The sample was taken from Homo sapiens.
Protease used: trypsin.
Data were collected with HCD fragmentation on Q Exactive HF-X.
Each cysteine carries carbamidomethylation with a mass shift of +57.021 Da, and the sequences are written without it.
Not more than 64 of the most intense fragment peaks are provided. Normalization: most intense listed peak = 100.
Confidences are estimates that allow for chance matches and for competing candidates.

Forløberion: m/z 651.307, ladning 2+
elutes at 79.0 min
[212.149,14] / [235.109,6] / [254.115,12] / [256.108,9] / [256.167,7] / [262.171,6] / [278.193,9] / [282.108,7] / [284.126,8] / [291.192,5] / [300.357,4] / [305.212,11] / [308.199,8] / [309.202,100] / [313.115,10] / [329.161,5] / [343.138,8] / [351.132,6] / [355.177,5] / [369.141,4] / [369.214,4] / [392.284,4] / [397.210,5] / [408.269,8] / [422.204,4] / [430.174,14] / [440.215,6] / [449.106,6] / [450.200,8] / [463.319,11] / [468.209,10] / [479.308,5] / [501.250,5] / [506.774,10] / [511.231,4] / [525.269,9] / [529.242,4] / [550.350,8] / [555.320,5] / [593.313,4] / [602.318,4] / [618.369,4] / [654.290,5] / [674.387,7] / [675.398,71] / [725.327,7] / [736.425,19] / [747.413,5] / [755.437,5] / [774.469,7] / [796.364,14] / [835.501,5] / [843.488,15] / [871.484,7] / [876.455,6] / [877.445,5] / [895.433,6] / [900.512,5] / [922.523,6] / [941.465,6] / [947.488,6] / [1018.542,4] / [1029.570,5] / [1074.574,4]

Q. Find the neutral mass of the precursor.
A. The neutral mass is 1300.599 Da, from (m/z − 1.00728) × 2.

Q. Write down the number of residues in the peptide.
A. 11 residues in total.

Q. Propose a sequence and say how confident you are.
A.
1. SSWS(+79.97)VPDALQK(+4.03) (confidence 99%)

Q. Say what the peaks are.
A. 675.398 -> y6, 843.488 -> y8-H3PO4, 430.174 -> b4-H3PO4, 463.319 -> y4, 525.269 -> PDALQ internal, 284.126 -> PDA internal, 343.138 -> b3-H2O, 774.469 -> y7, 941.465 -> y8, 262.171 -> y2-NH3, 397.210 -> PDAL internal, 1029.570 -> y9-H3PO4, 602.318 -> prec-H3PO4++, 392.284 -> y3, 529.242 -> b5-H3PO4

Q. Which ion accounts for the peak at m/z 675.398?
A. You are looking at y6 at m/z 675.398, which corresponds to the last 6 residues (PDALQK), charge 1+.

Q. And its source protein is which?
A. Stromal interaction molecule 2 (STIM2, Q9P246), residues 343 to 353.

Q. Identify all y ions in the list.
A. y3, y4, y6, y7 and y8.